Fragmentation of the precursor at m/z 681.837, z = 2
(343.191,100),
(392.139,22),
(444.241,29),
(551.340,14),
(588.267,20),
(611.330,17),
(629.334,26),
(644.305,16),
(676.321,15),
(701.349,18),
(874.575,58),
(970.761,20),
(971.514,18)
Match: DFEPVLSMTPLN
P(correct): 90%
Modifications: none
Calculated mass: 1361.6537 Da
Explained intensity: 60%
Cleavages seen: 5 of 11
Taxon: Arabidopsis thaliana
Neutral mass: 1361.659 Da
Residues whose order the peaks leave open: D1-E3, P4-V5, S7-M8, P10-N12
Explained peaks:
* 343.191 = y3
* 444.241 = y4
* 392.139 = b3
* 588.267 = b5
* 971.514 = y9
* 701.349 = b6
* 644.305 = y6-H2O

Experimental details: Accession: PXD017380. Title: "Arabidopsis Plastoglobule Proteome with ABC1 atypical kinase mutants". The sample is from Arabidopsis thaliana. Recorded for this sample: strain: Col-0; time: 2.5 weeks growth; medium: soil, 16 hour photoperiod. Digestion protease: trypsin. Spectra were acquired on Q Exactive.